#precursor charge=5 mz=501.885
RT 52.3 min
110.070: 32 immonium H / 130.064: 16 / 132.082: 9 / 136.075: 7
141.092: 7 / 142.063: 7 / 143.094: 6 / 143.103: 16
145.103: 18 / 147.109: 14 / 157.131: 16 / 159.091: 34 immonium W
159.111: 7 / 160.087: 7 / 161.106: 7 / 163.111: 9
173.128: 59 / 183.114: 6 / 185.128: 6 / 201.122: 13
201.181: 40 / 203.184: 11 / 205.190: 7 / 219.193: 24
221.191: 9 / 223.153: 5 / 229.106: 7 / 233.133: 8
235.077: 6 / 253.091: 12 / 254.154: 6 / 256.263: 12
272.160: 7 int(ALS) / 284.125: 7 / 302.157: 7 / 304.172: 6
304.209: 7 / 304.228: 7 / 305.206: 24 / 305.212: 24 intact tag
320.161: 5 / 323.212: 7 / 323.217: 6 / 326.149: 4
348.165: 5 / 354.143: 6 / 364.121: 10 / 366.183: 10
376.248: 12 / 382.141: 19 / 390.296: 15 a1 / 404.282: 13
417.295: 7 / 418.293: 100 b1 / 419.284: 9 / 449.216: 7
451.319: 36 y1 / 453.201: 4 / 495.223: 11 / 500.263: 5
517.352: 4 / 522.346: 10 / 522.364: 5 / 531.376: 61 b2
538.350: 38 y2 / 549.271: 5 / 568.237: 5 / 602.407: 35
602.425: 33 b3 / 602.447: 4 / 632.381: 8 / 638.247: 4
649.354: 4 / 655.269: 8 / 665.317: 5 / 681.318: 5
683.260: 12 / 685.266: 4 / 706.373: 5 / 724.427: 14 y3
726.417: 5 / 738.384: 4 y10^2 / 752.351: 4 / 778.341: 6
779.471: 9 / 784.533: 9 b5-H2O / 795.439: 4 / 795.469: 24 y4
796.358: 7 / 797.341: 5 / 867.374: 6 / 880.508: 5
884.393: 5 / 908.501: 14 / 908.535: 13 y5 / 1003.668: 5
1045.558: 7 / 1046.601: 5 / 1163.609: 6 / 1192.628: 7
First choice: [+304.2054]-LIALSIDSVEDHLAWSK[+304.2054]
Estimated probability: 99%
Runners-up: -
Molecular formula: C100[13C]14H185N27[15N]2O33
Backbone bonds with an ion: 9 of 16
Protein match: Peroxiredoxin-6 (Prdx6, O08709)
Residues: 68-84
Protein's organism: Mus musculus
Order taken from the database: L4-D7, S8-H12

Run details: The sample was obtained from Mus musculus. Conditions of this sample: material: cultured fibroblast cells; time: 24 h treatment; medium: DMEM with 10% fetal bovine serum; mixed in run: normal NIH-3T3 and Ras-transformed NIH-3T3 cells treated with vehicle (DMSO), geldanamycin, PU-H71 or pochoxime A. Peptides were generated by digestion with trypsin. Tandem mass spectra were obtained on TripleTOF 5600.